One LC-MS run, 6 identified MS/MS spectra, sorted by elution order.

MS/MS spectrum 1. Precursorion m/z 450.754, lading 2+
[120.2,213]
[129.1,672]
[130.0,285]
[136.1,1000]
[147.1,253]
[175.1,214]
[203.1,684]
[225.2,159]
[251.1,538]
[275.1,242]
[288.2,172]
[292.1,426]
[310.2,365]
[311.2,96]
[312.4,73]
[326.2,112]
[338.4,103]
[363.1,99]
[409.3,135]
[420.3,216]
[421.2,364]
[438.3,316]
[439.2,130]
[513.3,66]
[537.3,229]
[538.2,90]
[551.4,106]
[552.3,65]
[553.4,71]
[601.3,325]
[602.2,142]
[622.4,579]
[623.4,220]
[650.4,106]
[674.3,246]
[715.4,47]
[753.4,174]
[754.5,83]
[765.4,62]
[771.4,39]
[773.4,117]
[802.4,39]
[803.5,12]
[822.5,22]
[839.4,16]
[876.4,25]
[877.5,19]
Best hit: FMALYKK
Confidence: 99%
Matched intensity: 46% | Neutral mass: 899.493 Da
Ions assigned:
| m/z | ion |
|---|---|
| 136.1 | Imm-Y |
| 129.1 | y1-H2O |
| 622.4 | y5 |
| 251.1 | a2 |
| 438.3 | y3 |
| 147.1 | y1 |
| 275.1 | y2 |
| 623.4 | y5 iso1 |
| 420.3 | y3-H2O |
| 753.4 | y6 |
| 439.2 | y3 iso1 |
| 551.4 | y4 |

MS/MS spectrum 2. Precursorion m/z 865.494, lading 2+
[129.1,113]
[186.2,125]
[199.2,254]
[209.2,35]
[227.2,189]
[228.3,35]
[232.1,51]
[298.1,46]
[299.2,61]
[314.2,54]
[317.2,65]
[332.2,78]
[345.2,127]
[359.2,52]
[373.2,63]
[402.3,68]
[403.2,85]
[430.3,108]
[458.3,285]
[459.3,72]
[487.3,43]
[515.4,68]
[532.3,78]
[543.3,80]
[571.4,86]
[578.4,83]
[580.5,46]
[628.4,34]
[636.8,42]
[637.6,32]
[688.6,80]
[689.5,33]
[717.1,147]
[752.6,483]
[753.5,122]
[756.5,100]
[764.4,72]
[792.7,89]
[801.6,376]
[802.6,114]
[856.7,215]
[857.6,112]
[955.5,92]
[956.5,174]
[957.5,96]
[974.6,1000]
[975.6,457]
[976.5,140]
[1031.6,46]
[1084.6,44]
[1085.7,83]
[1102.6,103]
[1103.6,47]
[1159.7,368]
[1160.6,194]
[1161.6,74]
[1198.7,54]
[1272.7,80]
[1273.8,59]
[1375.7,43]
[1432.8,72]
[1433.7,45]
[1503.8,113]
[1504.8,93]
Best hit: LIAGCIGKPLGEQFRK
Confidence: 90%
Neutral mass: 1728.973 Da
Ions assigned:
| m/z | ion |
|---|---|
| 974.6 | y8 |
| 752.6 | y14²⁺ |
| 975.6 | y8 iso1 |
| 1159.7 | y10 |
| 458.3 | b5 |
| 199.2 | a2 |
| 856.7 | parent-H2O²⁺ |
| 1160.6 | y10 iso1 |
| 227.2 | b2 |
| 956.5 | y8-H2O |
| 717.1 | y13²⁺ |
| 1503.8 | y14 |
| 129.1 | y1-H2O |
| 430.3 | a5 |
| 1102.6 | y9 |
| 756.5 | b8 |
| 957.5 | y8-H2O iso1 |
| 1504.8 | y14 iso1 |
| 792.7 | b15²⁺ |
| 571.4 | b6 |
| 1085.7 | y9-NH3 |
| 578.4 | y4 |
| 1272.7 | y11 |
| 688.6 | y12²⁺ |
| 459.3 | b5 iso1 |
| 764.4 | y6 |
| 1432.8 | y13 |
| 1273.8 | y11 iso1 |
| 1103.6 | y9 iso1 |
| 298.1 | b3 |
| 580.5 | y10²⁺ |
| 1433.7 | y13 iso1 |
| 1084.6 | y9-H2O |
| 1375.7 | y12 |
| 209.2 | b2-H2O |
| 628.4 | b7 |

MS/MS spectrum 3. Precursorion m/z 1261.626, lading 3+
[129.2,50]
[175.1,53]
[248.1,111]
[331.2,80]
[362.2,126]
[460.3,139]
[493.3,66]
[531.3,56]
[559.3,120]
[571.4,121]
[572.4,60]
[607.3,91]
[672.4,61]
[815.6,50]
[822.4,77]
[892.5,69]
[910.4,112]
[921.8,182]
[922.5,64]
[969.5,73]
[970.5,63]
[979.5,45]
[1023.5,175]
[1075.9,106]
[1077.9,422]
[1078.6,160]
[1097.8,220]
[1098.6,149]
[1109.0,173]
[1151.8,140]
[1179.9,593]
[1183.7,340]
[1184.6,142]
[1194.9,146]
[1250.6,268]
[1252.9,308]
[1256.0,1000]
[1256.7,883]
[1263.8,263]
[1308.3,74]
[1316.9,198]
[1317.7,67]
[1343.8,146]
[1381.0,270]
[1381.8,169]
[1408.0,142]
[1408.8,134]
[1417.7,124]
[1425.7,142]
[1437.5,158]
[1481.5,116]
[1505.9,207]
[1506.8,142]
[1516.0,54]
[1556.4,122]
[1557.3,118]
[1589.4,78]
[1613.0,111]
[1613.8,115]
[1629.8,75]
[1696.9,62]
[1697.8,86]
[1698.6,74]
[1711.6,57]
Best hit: MAQEVLTHLKEHPDAWTRVDTILEFSQNMNTK
Confidence: 99%
Matched intensity: 64% | Neutral mass: 3781.856 Da
Ions assigned:
| m/z | ion |
|---|---|
| 1256.0 | parent-H2O³⁺ |
| 1179.9 | b20²⁺ |
| 1077.9 | y18²⁺ |
| 1183.7 | y20²⁺ |
| 1381.0 | y23²⁺ |
| 1263.8 | b11-NH3 |
| 1097.8 | b28³⁺ |
| 1505.9 | y25²⁺ |
| 1316.9 | y22²⁺ |
| 1023.5 | b9 |
| 1109.0 | y28³⁺ |
| 1437.5 | y24²⁺ |
| 1098.6 | y9 |
| 1425.7 | y12 |
| 1408.0 | b24²⁺ |
| 1151.8 | b10 or y29³⁺ |
| 460.3 | b4 |
| 362.2 | y3 |
| 1417.7 | b12 |
| 1556.4 | y26²⁺ |
| 559.3 | b5 |
| 1481.5 | b25²⁺ |
| 910.4 | b8 |
| 248.1 | y2 |
| 1613.0 | y27²⁺ |
| 1075.9 | y27³⁺ |
| 607.3 | y5 |
| 331.2 | b3 |
| 822.4 | y7 |
| 1629.8 | b14 |
| 969.5 | y8 |
| 892.5 | b8-H2O |
| 493.3 | y4 |
| 672.4 | b6 |
| 1711.6 | b29²⁺ |
| 531.3 | a5 |
| 1516.0 | b26-H2O²⁺ |
| 175.1 | a2 |
| 815.6 | b14²⁺ |
| 129.2 | y1-H2O |

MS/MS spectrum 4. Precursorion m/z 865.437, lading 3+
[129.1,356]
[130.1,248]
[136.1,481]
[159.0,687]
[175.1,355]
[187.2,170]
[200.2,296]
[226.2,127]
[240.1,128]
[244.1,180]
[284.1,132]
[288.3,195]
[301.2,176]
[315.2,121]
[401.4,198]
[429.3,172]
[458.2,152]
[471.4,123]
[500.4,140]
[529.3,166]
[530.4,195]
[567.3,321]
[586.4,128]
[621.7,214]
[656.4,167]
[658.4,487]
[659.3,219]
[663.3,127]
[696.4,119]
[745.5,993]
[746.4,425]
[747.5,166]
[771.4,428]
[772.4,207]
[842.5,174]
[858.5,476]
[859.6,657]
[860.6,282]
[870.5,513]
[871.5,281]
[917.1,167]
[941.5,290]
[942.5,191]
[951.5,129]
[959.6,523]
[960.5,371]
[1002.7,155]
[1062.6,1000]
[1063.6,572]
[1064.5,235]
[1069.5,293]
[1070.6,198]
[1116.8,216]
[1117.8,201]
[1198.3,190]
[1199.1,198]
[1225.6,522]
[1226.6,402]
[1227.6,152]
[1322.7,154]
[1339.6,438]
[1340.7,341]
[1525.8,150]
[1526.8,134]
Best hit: VDKDAELVAQWNYCTLSQEILR
Confidence: 90%
Neutral mass: 2593.289 Da
Ions assigned:
| m/z | ion |
|---|---|
| 1062.6 | y9 |
| 745.5 | y6 |
| 159.0 | Imm-W |
| 859.6 | parent-H2O³⁺ |
| 1063.6 | y9 iso1 |
| 959.6 | y8 |
| 1225.6 | y10 |
| 870.5 | b8 |
| 658.4 | y5 or b6 |
| 136.1 | Imm-Y |
| 858.5 | y7 |
| 1339.6 | y11 |
| 771.4 | b7 |
| 746.4 | y6 iso1 |
| 1226.6 | y10 iso1 |
| 960.5 | y8 iso1 |
| 175.1 | y1 |
| 1340.7 | y11 iso1 |
| 1069.5 | b10 |
| 941.5 | b9 |
| 871.5 | b8 iso1 |
| 772.4 | b7 iso1 |
| 1070.6 | b10 iso1 |
| 401.4 | y3 |
| 288.3 | y2 |
| 530.4 | y4 |
| 942.5 | b9 iso1 |
| 842.5 | a8 |
| 187.2 | a2 |
| 529.3 | b5 |
| 458.2 | b4 |
| 1525.8 | y12 |
| 1526.8 | y12 iso1 |
| 471.4 | b9²⁺ |
| 315.2 | a3 |

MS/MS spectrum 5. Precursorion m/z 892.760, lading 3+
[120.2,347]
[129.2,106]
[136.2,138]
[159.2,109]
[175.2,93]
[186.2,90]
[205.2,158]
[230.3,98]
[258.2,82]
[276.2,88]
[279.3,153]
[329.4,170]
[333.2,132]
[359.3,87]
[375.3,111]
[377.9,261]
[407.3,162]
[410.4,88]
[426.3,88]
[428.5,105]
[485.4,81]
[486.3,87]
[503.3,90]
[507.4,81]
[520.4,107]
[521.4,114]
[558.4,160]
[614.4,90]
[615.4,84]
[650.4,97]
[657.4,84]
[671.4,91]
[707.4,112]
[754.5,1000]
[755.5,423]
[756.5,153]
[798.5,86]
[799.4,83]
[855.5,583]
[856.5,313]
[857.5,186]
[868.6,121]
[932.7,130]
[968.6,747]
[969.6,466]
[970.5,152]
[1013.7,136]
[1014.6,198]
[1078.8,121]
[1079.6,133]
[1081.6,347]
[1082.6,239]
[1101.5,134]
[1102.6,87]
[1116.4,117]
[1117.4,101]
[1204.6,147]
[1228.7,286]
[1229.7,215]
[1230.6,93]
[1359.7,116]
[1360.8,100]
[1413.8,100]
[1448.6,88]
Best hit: FGSTQEYEACFGQFILTPHIMTR
Confidence: 90%
Neutral mass: 2675.258 Da
Ions assigned:
| m/z | ion |
|---|---|
| 754.5 | y6 |
| 968.6 | y8 |
| 855.5 | y7 |
| 969.6 | y8 iso1 |
| 755.5 | y6 iso1 |
| 120.2 | Imm-F |
| 1081.6 | y9 |
| 856.5 | y7 iso1 |
| 1228.7 | y10 |
| 377.9 | y6²⁺ |
| 1082.6 | y9 iso1 |
| 1229.7 | y10 iso1 |
| 329.4 | y5²⁺ |
| 407.3 | y3 |
| 205.2 | b2 |
| 136.2 | Imm-Y |
| 1013.7 | b9 |
| 932.7 | y16²⁺ |
| 1078.8 | y18²⁺ |
| 1116.4 | b10 |
| 521.4 | b5 |
| 707.4 | y12²⁺ |
| 375.3 | b4-H2O |
| 520.4 | y4 |
| 428.5 | y7²⁺ |
| 1117.4 | b10 iso1 |
| 1413.8 | y12 |
| 650.4 | b6 |
| 175.2 | y1 |
| 503.3 | b5-H2O or y4-NH3 |
| 276.2 | y2 |
| 1448.6 | b13 |
| 798.5 | b14²⁺ |
| 657.4 | y5 |
| 258.2 | y2-H2O |

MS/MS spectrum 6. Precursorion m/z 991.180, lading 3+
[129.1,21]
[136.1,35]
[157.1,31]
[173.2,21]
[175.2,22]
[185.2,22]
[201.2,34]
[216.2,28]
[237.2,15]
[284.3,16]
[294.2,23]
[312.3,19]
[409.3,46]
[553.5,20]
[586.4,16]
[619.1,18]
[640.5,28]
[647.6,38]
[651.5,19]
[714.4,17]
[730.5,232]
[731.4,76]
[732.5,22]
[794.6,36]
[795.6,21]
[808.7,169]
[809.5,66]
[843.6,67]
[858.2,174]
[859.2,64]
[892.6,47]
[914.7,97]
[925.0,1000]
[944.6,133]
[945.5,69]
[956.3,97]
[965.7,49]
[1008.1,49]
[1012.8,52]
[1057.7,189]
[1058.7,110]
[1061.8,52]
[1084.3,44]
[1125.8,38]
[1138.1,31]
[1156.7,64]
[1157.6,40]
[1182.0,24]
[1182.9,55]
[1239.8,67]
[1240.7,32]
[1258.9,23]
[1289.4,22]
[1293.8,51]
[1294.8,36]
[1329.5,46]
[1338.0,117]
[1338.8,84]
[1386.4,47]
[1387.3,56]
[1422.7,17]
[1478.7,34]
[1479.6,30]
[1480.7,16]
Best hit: ISPPVDLEYQYMLEHVITLPSAAQTR
Confidence: 99%
Matched intensity: 35% | Neutral mass: 2970.518 Da
Ions assigned:
| m/z | ion |
|---|---|
| 730.5 | y7 |
| 1057.7 | y10 |
| 944.6 | y9 |
| 1338.0 | y23²⁺ |
| 1058.7 | y10 iso1 |
| 731.4 | y7 iso1 |
| 945.5 | y9 iso1 |
| 843.6 | y8 |
| 1239.8 | y21²⁺ |
| 1156.7 | y11 |
| 1293.8 | y12 |
| 1386.4 | y24²⁺ |
| 1157.6 | y11 iso1 |
| 1125.8 | y19²⁺ |
| 1294.8 | y12 iso1 |
| 136.1 | Imm-Y |
| 201.2 | b2 |
| 157.1 | y1-H2O |
| 1289.4 | y22²⁺ |
| 175.2 | y1 |
| 173.2 | a2 |
| 1422.7 | y13 |

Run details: The sample analysed here came from Homo sapiens. The study asks whether the two splice isoforms of CDC42, the ubiquitous (CDC42u) and the brain isoform (CDC42b), bind different partners. GFP-tagged constitutively active forms of each isoform, and a GFP-only control, were expressed in HEK cells and pulled down with GFP-Trap beads. Co-precipitated proteins were identified by LC-MS/MS with 4 replicates per condition. Sample conditions: strain: HEK; material: cell lysate; extract: GFP-Trap immunoprecipitation, on-bead trypsin/LysC digest; time: 2 days after transfection. For digestion, trypsin was used. Spectra were recorded on Orbitrap Fusion using HCD fragmentation. Fragment m/z values are accurate only to about 0.5.